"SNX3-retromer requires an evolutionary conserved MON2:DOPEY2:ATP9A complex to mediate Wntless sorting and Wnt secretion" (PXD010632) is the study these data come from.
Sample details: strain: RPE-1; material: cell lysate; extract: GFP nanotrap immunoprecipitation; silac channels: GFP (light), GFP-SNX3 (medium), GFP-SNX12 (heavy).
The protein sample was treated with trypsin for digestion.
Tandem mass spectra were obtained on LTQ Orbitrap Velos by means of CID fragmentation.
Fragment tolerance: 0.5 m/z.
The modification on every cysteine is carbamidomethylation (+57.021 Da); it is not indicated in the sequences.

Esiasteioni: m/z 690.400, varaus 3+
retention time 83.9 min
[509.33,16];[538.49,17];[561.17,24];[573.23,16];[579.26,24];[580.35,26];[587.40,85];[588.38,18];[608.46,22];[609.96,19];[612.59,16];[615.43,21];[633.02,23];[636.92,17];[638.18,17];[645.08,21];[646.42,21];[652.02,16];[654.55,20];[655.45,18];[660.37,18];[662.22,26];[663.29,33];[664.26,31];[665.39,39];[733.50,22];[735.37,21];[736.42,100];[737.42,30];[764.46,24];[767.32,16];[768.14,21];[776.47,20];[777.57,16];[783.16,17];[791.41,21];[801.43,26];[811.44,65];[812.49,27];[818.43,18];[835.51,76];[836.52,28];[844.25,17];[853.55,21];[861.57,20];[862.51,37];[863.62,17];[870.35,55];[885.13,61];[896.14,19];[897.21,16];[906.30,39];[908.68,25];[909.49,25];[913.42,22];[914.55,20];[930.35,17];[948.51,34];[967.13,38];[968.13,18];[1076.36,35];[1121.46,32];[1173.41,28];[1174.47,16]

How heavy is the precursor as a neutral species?
It is 2068.178 Da, since (m/z − 1.00728) × 3 gives that value.

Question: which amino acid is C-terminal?
Lysine, i.e. K.

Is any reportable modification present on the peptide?
Yes (a heavy SILAC label on K1, a heavy SILAC label on K19 and a heavy SILAC label on K20).

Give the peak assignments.
y4: 509.33
y5: 608.46
y6: 665.39
y7: 736.42
y8: 835.51
y9: 948.51
y10: 1076.36
y17²⁺: 853.55
y19²⁺: 967.13
b7: 662.22
b8: 791.41
b9: 906.30
b11: 1121.46
b11²⁺: 561.17
y8-NH3: 818.43
y7 M+1: 737.42
y8 M+1: 836.52

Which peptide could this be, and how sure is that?
K(+8)VQGGALEDSQLVAGVAFK(+8)K(+8)
Chance of being right: 99%